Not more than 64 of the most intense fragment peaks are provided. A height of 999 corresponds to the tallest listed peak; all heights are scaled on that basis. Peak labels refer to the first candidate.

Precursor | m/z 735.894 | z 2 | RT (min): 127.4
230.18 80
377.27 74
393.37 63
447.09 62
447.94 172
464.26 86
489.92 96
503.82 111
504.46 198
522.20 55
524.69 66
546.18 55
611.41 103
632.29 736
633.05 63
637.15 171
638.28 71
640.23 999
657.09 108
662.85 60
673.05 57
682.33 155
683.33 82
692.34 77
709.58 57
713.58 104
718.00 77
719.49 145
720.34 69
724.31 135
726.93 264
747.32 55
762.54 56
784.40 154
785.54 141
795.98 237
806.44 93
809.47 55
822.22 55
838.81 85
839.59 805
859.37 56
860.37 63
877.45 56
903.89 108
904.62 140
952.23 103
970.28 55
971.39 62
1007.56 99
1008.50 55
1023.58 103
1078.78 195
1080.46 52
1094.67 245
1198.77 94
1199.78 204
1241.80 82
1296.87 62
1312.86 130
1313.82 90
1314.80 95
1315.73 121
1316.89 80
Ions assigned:
| m/z | ion |
|---|---|
| 447.94 | y4+ |
| 632.29 | y6+ +LA |
| 747.32 | y7+ +D |
| 860.37 | y8+ +I |
| 1007.56 | y9+ +F |
| 504.46 | y9++ |
| 1094.67 | y10+ +S |
| 377.27 | b1+ +(tmt)-F |
| 464.26 | b2+ +S |
| 611.41 | b3+ +F |
| 724.31 | b4+ +I |
| 839.59 | b5+ +D |
| 1023.58 | b7+ +LA |
| 1080.46 | b8+ +G |
| 1296.87 | b10+ +SE |
| 726.93 | prec-H2O++ |
| 1008.50 | y9+ M+1 |
Shortlist:
  (tmt)-FSFIDLAGSER [0.99]
Modified residues: a TMT 6/10/11-plex tag on the N-terminus; Chemical formula: C64[13C]4H104N15[15N]O20; Calculated mass: 1469.7717 Da; Matched intensity: 38%; Bonds covered: 8 of 10; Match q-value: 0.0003; Species: Paratrimastix pyriformis; Precursor neutral mass: 1469.773 Da; Stretches of unproven order: L6-A7, S9-E10

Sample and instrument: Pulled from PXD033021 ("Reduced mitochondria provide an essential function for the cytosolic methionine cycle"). The sample is from Paratrimastix pyriformis. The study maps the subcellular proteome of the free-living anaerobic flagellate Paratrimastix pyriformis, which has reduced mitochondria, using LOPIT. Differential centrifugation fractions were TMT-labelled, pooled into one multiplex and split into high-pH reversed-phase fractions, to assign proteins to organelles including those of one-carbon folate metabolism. Experimental condition: material: cells; tmt channels: differential centrifugation subcellular fractions (LOPIT). The digesting enzyme was trypsin. Fragmentation by CID; spectra measured on Orbitrap Fusion. MS2 resolution: low (0.5 m/z tolerance).